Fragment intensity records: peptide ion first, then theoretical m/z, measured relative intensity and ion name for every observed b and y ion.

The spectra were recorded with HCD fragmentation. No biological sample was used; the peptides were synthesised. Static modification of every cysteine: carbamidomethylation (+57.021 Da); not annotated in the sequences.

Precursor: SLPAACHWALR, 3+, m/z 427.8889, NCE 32
175.119	331 (y1)
201.123	319 (b2)
273.163	28 (y4++)
288.203	123 (y2)
298.176	26 (b3)
341.693	309 (y5++)
359.240	557 (y3)
421.708	333 (y6++)
457.227	505 (y7++)
462.213	12 (b8++)
492.745	999 (y8++)
497.732	23 (b9++)
541.272	771 (y9++)
545.319	832 (y4)
682.378	535 (y5)
842.409	313 (y6)
913.446	442 (y7)
984.483	274 (y8)
994.456	10 (b9)

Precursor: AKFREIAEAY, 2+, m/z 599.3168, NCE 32
182.081	946 (y1)
200.139	67 (b2)
253.118	495 (y2)
316.679	23 (b5++)
347.208	15 (b3)
373.221	67 (b6++)
382.161	18 (y3)
408.740	142 (b7++)
453.198	16 (y4)
473.261	377 (b8++)
503.309	58 (b4)
508.780	304 (b9++)
563.798	31 (y9++)
632.352	122 (b5)
745.436	233 (b6)
816.473	401 (b7)
851.426	45 (y7)
945.515	999 (b8)
998.494	302 (y8)
1016.552	385 (b9)

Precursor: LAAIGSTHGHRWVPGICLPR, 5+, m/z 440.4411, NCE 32
136.589	40 (y2++)
175.119	381 (y1)
185.128	419 (b2)
256.166	175 (b3)
272.172	999 (y2)
273.147	61 (y4++)
369.250	19 (b4)
385.256	410 (y3)
406.726	24 (y7++)
514.276	25 (b15+++)
528.949	44 (y13+++)
545.286	706 (y4)
551.299	21 (b11++)
605.314	26 (b17+++)
610.650	29 (y16+++)
627.350	22 (y10++)
644.339	72 (b12++)
693.873	157 (b13++)
715.392	95 (y6)
724.391	53 (y12++)
770.910	302 (b15++)
792.920	27 (y13++)
812.445	65 (y7)
827.452	25 (b16++)
915.471	22 (y16++)

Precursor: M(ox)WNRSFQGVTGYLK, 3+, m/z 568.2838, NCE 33
147.113	677 (y1)
260.197	410 (y2)
291.168	33 (y5++)
302.637	95 (b4++)
334.122	99 (b2)
346.153	165 (b5++)
419.687	66 (b6++)
423.260	107 (y3)
448.165	16 (b3)
480.282	344 (y4)
483.716	107 (b7++)
512.227	189 (b8++)
581.329	843 (y5)
604.266	70 (b4)
628.343	128 (y11++)
640.796	14 (b11++)
680.398	159 (y6)
685.365	665 (y12++)
691.298	259 (b5)
737.419	999 (y7)
778.404	384 (y13++)
838.366	376 (b6)
865.478	150 (y8)
1012.546	24 (y9)
1023.447	150 (b8)
1099.578	28 (y10)
1122.515	16 (b9)
1280.584	20 (b11)

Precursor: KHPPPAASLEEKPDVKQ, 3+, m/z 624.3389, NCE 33
147.076	564 (y1)
266.161	604 (b2)
275.171	246 (y2)
293.663	12 (y5++)
350.200	15 (b7++)
357.711	23 (y6++)
363.214	96 (b3)
374.240	217 (y3)
393.716	29 (b8++)
422.232	32 (y7++)
450.259	12 (b9++)
460.267	8 (b4)
486.753	13 (y8++)
489.267	12 (y4)
514.780	27 (b10++)
543.295	11 (y9++)
579.301	12 (b11++)
586.320	226 (y5)
622.330	15 (y11++)
628.357	13 (b6)
657.849	23 (y12++)
699.394	27 (b7)
706.375	158 (y13++)
714.414	64 (y6)
749.388	31 (b14++)
754.901	635 (y14++)
786.426	61 (b8)
798.923	62 (b15++)
803.428	999 (y15++)
843.457	58 (y7)
899.510	14 (b9)
972.500	59 (y8)
1085.584	12 (y9)
1157.595	15 (b11)
1172.616	29 (y10)
1243.653	13 (y11)
1314.690	11 (y12)
1411.743	39 (y13)

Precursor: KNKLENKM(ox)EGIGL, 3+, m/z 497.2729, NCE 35
132.102	727 (y1)
189.123	999 (y2)
243.145	139 (b2)
302.207	15 (y3)
307.187	6 (b5++)
364.208	5 (b6++)
371.240	69 (b3)
428.256	22 (b7++)
484.324	42 (b4)
488.271	24 (y5)
501.774	35 (b8++)
566.295	145 (b9++)
594.806	188 (b10++)
613.367	61 (b5)
651.348	121 (b11++)
679.858	78 (b12++)
681.358	310 (y12++)
727.410	41 (b6)
855.505	24 (b7)
1188.604	7 (b10)

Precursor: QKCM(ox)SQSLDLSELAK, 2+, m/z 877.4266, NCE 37
147.113	699 (y1)
218.150	999 (y2)
257.161	148 (b2)
331.234	661 (y3)
417.191	311 (b3)
460.277	400 (y4)
547.309	567 (y5)
660.393	669 (y6)
775.420	356 (y7)
888.504	111 (y8)
975.536	625 (y9)
1103.594	125 (y10)
1190.626	330 (y11)

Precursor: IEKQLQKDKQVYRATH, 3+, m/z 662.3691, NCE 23
156.077	649 (y1)
243.134	322 (b2)
257.124	58 (y2)
371.229	128 (b3)
437.730	207 (y7++)
484.263	52 (y4)
492.280	47 (b8++)
499.287	225 (b4)
501.778	676 (y8++)
556.327	592 (b9++)
559.291	182 (y9++)
612.372	108 (b5)
620.356	549 (b10++)
623.339	225 (y10++)
647.326	484 (y5)
669.891	444 (b11++)
687.368	369 (y11++)
740.430	84 (b6)
743.910	648 (y12++)
746.394	326 (y6)
751.422	58 (b12++)
807.939	864 (y13++)
829.473	63 (b13++)
864.991	102 (b14++)
868.525	80 (b7)
871.987	999 (y14++)
874.453	285 (y7)
915.515	791 (b15++)
936.508	293 (y15++)
983.552	249 (b8)
1111.647	83 (b9)

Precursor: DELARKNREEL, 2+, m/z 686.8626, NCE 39
132.102	58 (y1)
245.077	719 (b2)
261.145	17 (y2)
358.161	198 (b3)
394.717	22 (y6++)
429.198	36 (b4)
472.767	47 (y7++)
492.273	141 (b8++)
508.286	344 (y8++)
546.288	80 (y4)
556.794	201 (b9++)
564.828	458 (y9++)
585.299	92 (b5)
621.315	333 (b10++)
629.349	999 (y10++)
660.331	157 (y5)
713.394	76 (b6)
788.426	311 (y6)
827.437	39 (b7)

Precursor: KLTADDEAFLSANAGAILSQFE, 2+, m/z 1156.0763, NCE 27
148.060	179 (y1)
295.129	701 (y2)
343.234	55 (b3)
414.271	63 (b4)
423.187	283 (y3)
510.219	522 (y4)
529.298	130 (b5)
623.304	570 (y5)
644.325	84 (b6)
688.838	124 (b13++)
724.357	284 (b14++)
736.388	317 (y6)
752.868	382 (b15++)
773.368	166 (b7)
788.386	838 (b16++)
844.405	420 (b8)
844.928	463 (b17++)
864.446	170 (y8)
901.470	201 (b18++)
935.483	182 (y9)
944.986	131 (b19++)
991.473	607 (b9)
1009.015	100 (b20++)
1049.526	142 (y10)
1082.550	379 (b21++)
1104.557	999 (b10)
1120.563	94 (y11)
1191.589	243 (b11)
1207.595	194 (y12)
1262.626	244 (b12)
1320.679	76 (y13)
1376.669	102 (b13)
1447.706	165 (b14)
1575.765	71 (b16)

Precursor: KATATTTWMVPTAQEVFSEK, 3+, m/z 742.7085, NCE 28
147.113	139 (y1)
363.187	27 (y3)
431.227	40 (b8++)
496.747	38 (b9++)
510.256	97 (y4)
568.285	820 (y10++)
609.324	40 (y5)
617.819	36 (y11++)
675.367	124 (b7)
738.367	44 (y6)
861.446	367 (b8)
866.425	46 (y7)
937.463	160 (y8)
992.487	723 (b9)
1038.510	151 (y9)
1091.555	389 (b10)
1135.563	999 (y10)

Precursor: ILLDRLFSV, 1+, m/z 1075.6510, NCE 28
227.175	55 (b2)
611.388	298 (b5)
621.372	999 (y5)
724.472	68 (b6)
736.399	38 (y6)
871.540	80 (b7)
958.572	164 (b8)

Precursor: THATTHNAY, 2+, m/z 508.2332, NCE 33
239.114	675 (b2)
310.151	200 (b3)
325.156	287 (b6++)
382.178	999 (b7++)
417.696	184 (b8++)
777.353	269 (y7)

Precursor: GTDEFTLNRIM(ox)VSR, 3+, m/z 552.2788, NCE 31
159.076	153 (b2)
175.119	83 (y1)
262.151	10 (y2)
274.103	82 (b3)
361.219	15 (y3)
389.224	28 (y6++)
403.146	82 (b4)
446.245	206 (y7++)
502.787	331 (y8++)
508.255	30 (y4)
550.214	18 (b5)
553.311	999 (y9++)
621.339	26 (y5)
626.845	794 (y10++)
691.366	296 (y11++)
748.880	522 (y12++)